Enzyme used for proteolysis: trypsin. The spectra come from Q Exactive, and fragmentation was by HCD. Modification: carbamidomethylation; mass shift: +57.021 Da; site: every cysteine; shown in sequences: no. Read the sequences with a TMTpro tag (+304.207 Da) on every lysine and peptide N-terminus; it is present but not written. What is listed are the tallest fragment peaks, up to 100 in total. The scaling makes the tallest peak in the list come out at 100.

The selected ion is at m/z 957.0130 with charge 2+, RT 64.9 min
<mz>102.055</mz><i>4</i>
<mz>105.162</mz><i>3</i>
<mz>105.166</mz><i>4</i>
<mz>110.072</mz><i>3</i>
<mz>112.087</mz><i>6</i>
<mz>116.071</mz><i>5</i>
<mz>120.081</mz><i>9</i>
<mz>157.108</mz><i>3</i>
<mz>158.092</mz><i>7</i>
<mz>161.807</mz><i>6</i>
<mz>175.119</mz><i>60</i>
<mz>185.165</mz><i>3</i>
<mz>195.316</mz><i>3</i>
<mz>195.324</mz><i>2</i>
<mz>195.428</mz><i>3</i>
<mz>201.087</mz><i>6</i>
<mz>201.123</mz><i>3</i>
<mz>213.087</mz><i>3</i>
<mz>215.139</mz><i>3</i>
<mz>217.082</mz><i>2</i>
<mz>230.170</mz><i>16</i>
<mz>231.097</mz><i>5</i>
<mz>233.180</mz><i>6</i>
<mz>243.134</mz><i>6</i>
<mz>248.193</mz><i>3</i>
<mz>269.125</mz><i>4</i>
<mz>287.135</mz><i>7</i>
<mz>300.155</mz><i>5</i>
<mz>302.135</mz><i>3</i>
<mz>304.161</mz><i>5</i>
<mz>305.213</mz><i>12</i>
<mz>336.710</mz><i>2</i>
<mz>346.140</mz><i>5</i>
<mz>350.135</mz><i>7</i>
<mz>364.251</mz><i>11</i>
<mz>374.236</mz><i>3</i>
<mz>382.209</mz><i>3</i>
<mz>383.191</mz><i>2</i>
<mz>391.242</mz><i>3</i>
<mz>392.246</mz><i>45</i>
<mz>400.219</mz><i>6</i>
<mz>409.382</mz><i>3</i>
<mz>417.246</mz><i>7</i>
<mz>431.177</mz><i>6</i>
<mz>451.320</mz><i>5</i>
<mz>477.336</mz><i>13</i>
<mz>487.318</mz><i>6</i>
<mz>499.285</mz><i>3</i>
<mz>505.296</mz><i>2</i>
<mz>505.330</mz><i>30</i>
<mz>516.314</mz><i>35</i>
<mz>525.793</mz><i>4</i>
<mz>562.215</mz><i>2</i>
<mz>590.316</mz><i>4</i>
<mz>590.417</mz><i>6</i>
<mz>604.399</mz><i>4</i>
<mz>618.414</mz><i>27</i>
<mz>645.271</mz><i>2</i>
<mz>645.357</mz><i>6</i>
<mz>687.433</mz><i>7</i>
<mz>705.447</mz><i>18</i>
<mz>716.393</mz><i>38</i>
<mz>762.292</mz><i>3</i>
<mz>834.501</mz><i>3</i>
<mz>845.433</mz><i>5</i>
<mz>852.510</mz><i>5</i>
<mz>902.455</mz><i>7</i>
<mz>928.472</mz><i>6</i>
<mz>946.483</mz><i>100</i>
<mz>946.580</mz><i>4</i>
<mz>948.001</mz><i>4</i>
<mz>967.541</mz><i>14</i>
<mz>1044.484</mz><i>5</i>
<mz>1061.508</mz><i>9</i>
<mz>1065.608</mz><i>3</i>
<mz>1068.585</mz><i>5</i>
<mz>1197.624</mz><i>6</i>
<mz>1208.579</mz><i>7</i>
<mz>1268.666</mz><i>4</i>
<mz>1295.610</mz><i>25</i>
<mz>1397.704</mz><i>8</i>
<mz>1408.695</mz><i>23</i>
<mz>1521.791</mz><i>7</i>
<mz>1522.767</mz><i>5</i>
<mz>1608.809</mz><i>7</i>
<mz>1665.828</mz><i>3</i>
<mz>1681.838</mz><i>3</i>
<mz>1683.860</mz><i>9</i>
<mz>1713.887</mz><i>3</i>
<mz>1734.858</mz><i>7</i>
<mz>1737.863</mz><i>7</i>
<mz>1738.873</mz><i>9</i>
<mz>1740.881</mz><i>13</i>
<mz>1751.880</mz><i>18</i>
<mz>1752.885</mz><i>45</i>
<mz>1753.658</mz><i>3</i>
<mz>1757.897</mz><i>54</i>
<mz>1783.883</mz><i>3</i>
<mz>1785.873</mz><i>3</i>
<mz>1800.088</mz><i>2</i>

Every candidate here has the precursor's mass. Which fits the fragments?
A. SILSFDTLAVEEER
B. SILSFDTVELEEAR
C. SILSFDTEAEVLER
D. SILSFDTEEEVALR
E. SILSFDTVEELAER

SILSFDTEAEVLER, choice C.

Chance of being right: 99%
Peaks accounted for:
102.055 → immonium E
112.087 → immonium R-17
120.081 → immonium F
157.108 → y1-18
158.092 → y1-17
175.119 → y1
201.087 → internal-EA
201.123 → internal-LS
213.087 → internal-TE-18
215.139 → internal-LE-28
217.082 → internal-DT
231.097 → internal-TE
243.134 → internal-LE
287.135 → y2-17
300.155 → internal-AEV
302.135 → internal-TEA
304.161 → y2
305.213 → intact tag
350.135 → internal-SFD
364.251 → a1
392.246 → b1
400.219 → y3-17
417.246 → y3
431.177 → internal-TEAE
477.336 → a2
487.318 → b2-18
499.285 → y4-17
505.330 → b2
516.314 → y4
590.417 → a3
618.414 → b3
645.357 → y5
687.433 → b4-18
705.447 → b4
716.393 → y6
834.501 → b5-18
845.433 → y7
852.510 → b5
928.472 → y8-18
946.483 → y8
948.001 → prec-18^2
967.541 → b6
1044.484 → y9-17
1061.508 → y9
1068.585 → b7
1197.624 → b8
1208.579 → y10
1268.666 → b9
1295.610 → y11
1397.704 → b10
1408.695 → y12
1521.791 → y13